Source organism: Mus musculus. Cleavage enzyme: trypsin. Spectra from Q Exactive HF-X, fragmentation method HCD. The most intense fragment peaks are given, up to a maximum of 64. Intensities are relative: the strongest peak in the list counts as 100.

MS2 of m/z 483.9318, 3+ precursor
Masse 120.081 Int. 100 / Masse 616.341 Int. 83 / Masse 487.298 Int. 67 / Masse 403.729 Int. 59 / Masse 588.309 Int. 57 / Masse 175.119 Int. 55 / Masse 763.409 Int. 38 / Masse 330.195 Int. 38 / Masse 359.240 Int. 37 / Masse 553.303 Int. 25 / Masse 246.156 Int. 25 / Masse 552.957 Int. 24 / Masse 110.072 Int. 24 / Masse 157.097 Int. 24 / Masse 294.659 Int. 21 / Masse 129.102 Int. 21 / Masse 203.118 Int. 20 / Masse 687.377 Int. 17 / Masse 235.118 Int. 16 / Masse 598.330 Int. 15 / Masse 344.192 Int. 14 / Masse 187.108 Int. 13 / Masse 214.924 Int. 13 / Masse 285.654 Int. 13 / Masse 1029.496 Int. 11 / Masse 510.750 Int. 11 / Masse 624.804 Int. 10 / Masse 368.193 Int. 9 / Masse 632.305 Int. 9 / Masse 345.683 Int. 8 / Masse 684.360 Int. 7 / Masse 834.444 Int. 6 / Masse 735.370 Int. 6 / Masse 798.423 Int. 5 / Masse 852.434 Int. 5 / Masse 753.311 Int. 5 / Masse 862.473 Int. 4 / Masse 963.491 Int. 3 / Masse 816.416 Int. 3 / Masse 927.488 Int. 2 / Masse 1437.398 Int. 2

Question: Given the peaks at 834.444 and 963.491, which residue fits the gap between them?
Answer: A residue mass of 129.043, that of glutamate (E), matches the observed gap of 129.047.

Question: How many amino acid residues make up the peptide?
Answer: 12 residues long.

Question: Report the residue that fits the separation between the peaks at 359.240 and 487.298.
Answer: Difference 128.058, in line with glutamine (Q) (residue mass 128.059).

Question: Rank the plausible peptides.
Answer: TRSKDVFEQLAR
Assignment confidence: 99%

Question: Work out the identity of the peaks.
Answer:
120.081  F immonium
175.119  y1
246.156  y2
285.654  b5-H2O++
294.659  b5++
344.192  b6++
359.240  y3
487.298  y4
553.303  y9++
588.309  b5
598.330  y5-H2O
616.341  y5
687.377  b6
763.409  y6
834.444  b7
862.473  y7
963.491  b8